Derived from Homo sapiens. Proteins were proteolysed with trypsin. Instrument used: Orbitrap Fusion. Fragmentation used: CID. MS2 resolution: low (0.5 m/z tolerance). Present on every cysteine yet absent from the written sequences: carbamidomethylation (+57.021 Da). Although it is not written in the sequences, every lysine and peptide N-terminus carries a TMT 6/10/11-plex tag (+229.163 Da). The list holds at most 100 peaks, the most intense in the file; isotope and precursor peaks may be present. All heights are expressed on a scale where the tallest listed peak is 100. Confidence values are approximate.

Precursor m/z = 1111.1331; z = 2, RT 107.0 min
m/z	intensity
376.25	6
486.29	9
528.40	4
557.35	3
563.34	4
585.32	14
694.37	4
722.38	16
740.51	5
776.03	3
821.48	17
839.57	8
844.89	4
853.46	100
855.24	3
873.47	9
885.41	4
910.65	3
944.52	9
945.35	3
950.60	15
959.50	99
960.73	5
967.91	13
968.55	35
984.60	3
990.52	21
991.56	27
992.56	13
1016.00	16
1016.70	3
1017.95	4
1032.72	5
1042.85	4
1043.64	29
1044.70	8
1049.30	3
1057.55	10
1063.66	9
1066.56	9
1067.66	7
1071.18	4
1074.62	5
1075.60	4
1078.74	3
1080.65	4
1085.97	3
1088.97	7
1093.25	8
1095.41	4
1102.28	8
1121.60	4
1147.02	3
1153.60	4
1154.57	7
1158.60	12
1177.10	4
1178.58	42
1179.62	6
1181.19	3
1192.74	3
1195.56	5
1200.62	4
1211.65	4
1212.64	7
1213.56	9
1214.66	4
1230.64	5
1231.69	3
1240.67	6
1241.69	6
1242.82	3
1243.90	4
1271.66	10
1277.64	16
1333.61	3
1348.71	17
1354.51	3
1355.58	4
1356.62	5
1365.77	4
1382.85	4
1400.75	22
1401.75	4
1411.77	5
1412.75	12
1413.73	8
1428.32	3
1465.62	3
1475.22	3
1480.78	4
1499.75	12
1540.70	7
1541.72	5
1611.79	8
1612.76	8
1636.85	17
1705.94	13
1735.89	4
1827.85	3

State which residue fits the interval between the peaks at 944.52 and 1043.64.
The peaks are 99.12 apart, matching valine (V) with residue mass 99.07.

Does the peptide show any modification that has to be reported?
None to report.

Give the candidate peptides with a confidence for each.
QQVHVELDVAKPDLTA - 0.99

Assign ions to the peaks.
ion	m/z
b2	486.29
a3	557.35
b3	585.32
a4	694.37
b4	722.38
b5	821.48
b11 2+	853.46
y6	873.47
y7	944.52
y7 isotope	945.35
b6	950.60
b13 2+	959.50
b14 2+	1016.00
y8	1043.64
y8 isotope	1044.70
b7	1063.66
b15 2+	1066.56
y9	1158.60
b8	1178.58
b8 isotope	1179.62
y10	1271.66
b9	1277.64
b10	1348.71
y11	1400.75
y11 isotope	1401.75
y12	1499.75
y13	1636.85
b11	1705.94
y14	1735.89

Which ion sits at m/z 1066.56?
That's b15 2+ at m/z 1066.56, in other words the first 15 residues (QQVHVELDVAKPDLT), charge 2+.

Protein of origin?
Glial fibrillary acidic protein (GFAP, P14136), residues 218 to 233.